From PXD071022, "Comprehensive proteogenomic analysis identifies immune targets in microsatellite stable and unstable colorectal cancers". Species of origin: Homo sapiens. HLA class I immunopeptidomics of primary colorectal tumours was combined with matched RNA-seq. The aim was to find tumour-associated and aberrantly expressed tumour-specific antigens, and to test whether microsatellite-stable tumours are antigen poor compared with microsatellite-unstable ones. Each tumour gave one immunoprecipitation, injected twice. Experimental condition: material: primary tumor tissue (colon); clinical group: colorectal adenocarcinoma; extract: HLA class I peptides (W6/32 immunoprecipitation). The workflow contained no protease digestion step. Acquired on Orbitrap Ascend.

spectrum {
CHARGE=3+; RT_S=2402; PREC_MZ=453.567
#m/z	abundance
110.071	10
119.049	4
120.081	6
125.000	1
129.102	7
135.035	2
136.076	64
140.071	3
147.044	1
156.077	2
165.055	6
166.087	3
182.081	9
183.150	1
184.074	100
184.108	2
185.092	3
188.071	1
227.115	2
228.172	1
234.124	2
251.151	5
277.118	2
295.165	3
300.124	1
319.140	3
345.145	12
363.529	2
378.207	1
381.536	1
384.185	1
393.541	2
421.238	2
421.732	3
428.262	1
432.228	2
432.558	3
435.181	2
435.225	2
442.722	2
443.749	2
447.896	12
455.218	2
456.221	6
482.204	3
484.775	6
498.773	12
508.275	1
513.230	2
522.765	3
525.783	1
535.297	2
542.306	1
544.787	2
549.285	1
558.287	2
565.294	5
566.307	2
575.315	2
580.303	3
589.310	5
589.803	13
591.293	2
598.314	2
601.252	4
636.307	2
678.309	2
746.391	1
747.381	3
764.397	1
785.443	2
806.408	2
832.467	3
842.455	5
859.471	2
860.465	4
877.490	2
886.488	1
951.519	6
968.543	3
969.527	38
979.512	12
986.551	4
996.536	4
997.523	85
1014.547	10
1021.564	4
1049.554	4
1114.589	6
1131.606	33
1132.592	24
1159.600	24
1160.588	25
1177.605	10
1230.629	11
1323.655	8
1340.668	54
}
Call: QTSRYKLHYY (prob. 0.99)
PTMs: none; Molecular formula: C63H91N17O17; Theoretical neutral mass: 1357.6779 Da; Intensity explained: 43%; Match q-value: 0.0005; Taxon: Homo sapiens; Stretches of unproven order: S3-Y5, K6-L7
Annotated peaks: H immonium = 110.071, Y immonium = 136.076, y1 = 182.081, int. LH = 251.151, y2 = 345.145, precursor-NH3+++ = 447.896, b4-NH3 = 456.221, y3 = 482.204, b8-H2O++ = 498.773, int. SRYK = 535.297, int. YKLH = 542.306, y8++ = 565.294, b9-H2O++ = 580.303, b9++ = 589.310, b5 = 636.307, b6-H2O = 746.391, b6-NH3 = 747.381, b7-H2O = 859.471, b7-NH3 = 860.465, b7 = 877.490, a8 = 986.551, b8-H2O = 996.536, b8-NH3 = 997.523, b8 = 1014.547, b9-H2O = 1159.600, b9-NH3 = 1160.588, b9 = 1177.605, y9 = 1230.629